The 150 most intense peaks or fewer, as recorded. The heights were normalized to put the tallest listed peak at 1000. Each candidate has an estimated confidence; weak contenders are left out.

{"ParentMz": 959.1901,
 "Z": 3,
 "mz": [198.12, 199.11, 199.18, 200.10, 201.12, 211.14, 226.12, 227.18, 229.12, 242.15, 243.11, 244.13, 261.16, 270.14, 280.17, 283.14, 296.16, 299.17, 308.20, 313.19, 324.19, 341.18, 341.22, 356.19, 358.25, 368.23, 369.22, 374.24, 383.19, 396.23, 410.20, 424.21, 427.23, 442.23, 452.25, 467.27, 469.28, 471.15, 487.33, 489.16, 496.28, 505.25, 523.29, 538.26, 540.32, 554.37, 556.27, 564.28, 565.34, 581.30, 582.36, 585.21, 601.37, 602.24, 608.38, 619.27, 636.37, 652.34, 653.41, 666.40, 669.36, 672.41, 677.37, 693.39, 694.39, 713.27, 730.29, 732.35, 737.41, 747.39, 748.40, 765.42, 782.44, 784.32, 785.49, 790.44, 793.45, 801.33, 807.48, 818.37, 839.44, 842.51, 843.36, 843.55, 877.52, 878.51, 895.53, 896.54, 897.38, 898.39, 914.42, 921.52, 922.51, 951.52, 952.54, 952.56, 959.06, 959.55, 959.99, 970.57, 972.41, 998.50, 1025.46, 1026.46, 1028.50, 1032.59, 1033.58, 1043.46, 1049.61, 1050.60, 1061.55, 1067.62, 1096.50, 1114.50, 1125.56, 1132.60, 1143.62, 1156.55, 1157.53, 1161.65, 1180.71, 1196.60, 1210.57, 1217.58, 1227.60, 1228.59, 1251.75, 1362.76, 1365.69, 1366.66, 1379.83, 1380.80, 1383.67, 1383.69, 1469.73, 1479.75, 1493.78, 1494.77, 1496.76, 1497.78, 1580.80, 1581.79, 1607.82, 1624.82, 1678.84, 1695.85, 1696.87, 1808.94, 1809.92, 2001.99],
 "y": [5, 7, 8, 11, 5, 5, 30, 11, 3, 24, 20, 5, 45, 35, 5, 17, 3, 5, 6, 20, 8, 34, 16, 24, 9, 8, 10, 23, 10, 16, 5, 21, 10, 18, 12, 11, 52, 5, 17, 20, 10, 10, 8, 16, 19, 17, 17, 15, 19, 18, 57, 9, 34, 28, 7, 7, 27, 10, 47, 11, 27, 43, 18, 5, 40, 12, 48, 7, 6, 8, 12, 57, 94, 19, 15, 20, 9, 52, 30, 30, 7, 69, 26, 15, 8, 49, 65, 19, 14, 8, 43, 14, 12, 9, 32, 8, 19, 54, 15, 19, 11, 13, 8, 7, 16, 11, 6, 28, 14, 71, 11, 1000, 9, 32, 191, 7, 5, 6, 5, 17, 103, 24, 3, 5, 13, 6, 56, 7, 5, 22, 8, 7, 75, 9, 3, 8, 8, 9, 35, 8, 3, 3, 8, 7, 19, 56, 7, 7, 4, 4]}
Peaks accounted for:
261.16	y2 +NK
374.24	y3 +L
487.33	y4 +L
601.37	y5 +N
672.41	y6 +A
785.49	y7 +L
842.51	y8 +G
970.57	y9 +Q
1067.62	y10 +P
1180.71	y11 +L
1251.75	y12 +A
227.18	b2 +LL
341.22	b3 +N
469.28	b4 +Q
582.36	b5 +L
782.44	b7 +AE
895.53	b8 +I
952.54	b9 +G
1383.67	b13
1496.76	b14 +L
1624.82	b15 +Q
1695.85	b16 +A
1808.94	b17 +L
244.13	y2-NH3
1050.60	y10-NH3
324.19	b3-NH3
452.25	b4-NH3
565.34	b5-NH3
636.37	b6-NH3
765.42	b7-NH3
877.52	b8-H2O
878.51	b8-NH3
1366.66	b13-NH3
1479.75	b14-NH3
1678.84	b16-NH3
199.18	a2
554.37	a5
198.12	internal PQ-CO
200.10	internal QA
201.12	internal DL-CO
211.14	internal LP
226.12	internal PQ
229.12	internal DL
242.15	internal QL
243.11	internal NQ
283.14	internal PQG
299.17	internal QGL
313.19	internal QLA
356.19	internal LNQ
396.23	internal LPQG
427.23	internal NQLA
442.23	internal QLAE
467.27	internal PQGLA
581.30	internal PQGLAN
1696.87	b16 isotope
Potential peptides:
1. LLNQLAEIGNSS[+27.9949]DLQALPQGLANLLNK (45%)
2. LLNQLAEIGNS[+27.9949]SDLQALPQGLANLLNK (45%)
The fragments leave the site open.
Observed mass: 2874.548 Da

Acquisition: The sample originates from Arabidopsis thaliana. Sample conditions: strain: Col-0; material: root; treatment: biotin 150 µM, 1 h; extract: streptavidin pull-down of biotinylated proteins. Digest: trypsin. Measured on Q Exactive HF. Fragment m/z values are singly charged equivalents where a charge could be assigned, and as recorded otherwise.